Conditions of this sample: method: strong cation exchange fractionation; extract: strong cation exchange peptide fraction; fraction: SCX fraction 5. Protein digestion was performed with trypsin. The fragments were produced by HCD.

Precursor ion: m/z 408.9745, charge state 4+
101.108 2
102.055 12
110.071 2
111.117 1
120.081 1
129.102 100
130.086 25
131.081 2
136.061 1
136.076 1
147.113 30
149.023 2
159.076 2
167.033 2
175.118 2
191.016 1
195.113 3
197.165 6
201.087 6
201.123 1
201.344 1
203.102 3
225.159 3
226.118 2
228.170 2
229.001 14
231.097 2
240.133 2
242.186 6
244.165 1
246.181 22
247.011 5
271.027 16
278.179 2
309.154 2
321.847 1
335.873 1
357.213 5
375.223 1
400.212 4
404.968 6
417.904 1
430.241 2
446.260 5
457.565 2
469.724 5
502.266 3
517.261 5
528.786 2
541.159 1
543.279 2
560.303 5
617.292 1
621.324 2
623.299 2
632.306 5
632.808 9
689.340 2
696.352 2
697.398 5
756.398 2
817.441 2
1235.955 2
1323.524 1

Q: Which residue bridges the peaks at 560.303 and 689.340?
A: They sit 129.037 apart, and that matches glutamate (E) (residue mass 129.043).

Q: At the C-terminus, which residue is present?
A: That is lysine (K).

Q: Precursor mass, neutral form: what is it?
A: 1631.869 Da, where the mass equals 4 times (m/z − 1.00728).

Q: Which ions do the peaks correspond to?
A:
mz,ion
101.11,a1
102.06,imm. E
129.10,y1-H2O
130.09,y1-NH3
147.11,y1
225.16,b2-NH3
228.17,y2-H2O
242.19,b2
246.18,y2
357.21,y3-H2O
375.22,y3
400.21,b7-NH3^2
446.26,y4
502.27,y13^3
517.26,y9^2
528.79,b9-NH3^2
543.28,y5-NH3
560.30,y5
621.32,b11-NH3^2
623.30,y11-H2O^2
632.31,y11^2
689.34,y6
696.35,y12^2
817.44,y7

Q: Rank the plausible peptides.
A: KLKTETDKENAEVK (99%)

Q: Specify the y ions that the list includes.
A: y1, y2, y3, y4, y5, y6, y7, y9, y11, y12 and y13.

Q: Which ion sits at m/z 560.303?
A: Peak at m/z 560.303, assigned y5: the last 5 residues (NAEVK), charge 1+.

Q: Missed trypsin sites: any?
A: 3, located after K1, K3 and K8.